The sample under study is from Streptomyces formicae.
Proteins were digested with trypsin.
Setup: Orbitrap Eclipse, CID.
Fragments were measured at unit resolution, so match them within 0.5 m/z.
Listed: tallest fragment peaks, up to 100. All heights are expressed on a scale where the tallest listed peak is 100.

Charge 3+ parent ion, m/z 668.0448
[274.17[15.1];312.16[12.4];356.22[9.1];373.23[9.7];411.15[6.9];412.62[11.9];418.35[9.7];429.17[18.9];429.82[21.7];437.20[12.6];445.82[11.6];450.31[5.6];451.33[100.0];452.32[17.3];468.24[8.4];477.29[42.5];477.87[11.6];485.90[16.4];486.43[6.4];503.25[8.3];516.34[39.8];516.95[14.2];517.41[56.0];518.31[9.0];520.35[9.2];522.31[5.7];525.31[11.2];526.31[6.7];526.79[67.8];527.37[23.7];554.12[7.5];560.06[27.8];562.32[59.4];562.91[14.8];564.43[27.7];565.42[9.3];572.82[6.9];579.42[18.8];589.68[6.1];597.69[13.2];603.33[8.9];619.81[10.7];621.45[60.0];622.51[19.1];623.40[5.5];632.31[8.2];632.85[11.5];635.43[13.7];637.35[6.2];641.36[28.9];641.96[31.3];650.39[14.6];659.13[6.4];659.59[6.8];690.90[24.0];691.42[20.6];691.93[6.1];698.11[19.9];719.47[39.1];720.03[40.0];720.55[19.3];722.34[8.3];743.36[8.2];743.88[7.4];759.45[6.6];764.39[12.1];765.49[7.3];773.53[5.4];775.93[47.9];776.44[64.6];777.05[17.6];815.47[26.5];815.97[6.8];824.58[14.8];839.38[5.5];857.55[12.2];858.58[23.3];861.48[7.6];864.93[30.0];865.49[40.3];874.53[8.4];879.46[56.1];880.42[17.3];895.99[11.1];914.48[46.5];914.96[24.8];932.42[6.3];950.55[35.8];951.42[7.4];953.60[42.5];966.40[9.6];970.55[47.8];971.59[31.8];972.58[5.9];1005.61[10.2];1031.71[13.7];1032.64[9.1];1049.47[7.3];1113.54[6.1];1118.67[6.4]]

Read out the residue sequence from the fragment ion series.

A precursor at m/z 668.0448 with charge 3+ means a neutral mass of 2001.113 Da.

y ions: C-terminus first, starting mass water plus a proton (19.018):
y2 274.17: +255.15 = a gap that could be R + V
y3 373.23: +99.06 = V
y4 520.35: +147.12 = F
y5 635.43: +115.08 = D
y6 764.39: +128.96 = E
y7 879.46: +115.07 = D
y8 950.55: +71.09 = A
y9 1049.47: +98.92 = V
Going from the last y ion to the whole peptide (MH+): 952.65 = a gap (residues unknown)

b ladder from the N-terminus, baseline proton = 1.007:
b1 418.35: +417.34 = L/I with the terminal +304.21
b2 517.41: +99.06 = V
b? 824.58: +307.17 = a gap that could be C(+57.02) + F, or C(+57.02) + M(+15.99)
b? 953.60: +129.02 = E

Sequence with mass gaps: [TMTpro]-LV[307.17 Da]EVADEDFV[255.15 Da]. Read L as L or I.

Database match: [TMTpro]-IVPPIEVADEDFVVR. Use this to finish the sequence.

The gap of 307.17 is PPI, calculated 307.190.
The gap of 255.15 is VR, calculated 255.170.
Peptide mass: 2001.111 Da (calculated).

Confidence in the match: almost certain, 99%
Ion assignments: 526.79 -> b(7) 2+; 562.32 -> b(8) 2+; 879.46 -> y(7); 517.41 -> b(2); 914.48 -> b(14) 2+; 953.60 -> b(6); 950.55 -> y(8); 864.93 -> b(13) 2+; 815.47 -> b(12) 2+; 880.42 -> y(7) isotope; 274.17 -> y(2); 824.58 -> b(5); 635.43 -> y(5); 764.39 -> y(6); 525.31 -> y(9) 2+; 619.81 -> b(9) 2+; 373.23 -> y(3); 418.35 -> b(1); 520.35 -> y(4); 356.22 -> y(3)-NH3 or b(4) 2+; 518.31 -> b(2) isotope; 743.36 -> y(13) 2+; 861.48 -> y(7)-H2O; 951.42 -> y(8) isotope; 765.49 -> y(6) isotope; 1049.47 -> y(9); 589.68 -> y(10) 2+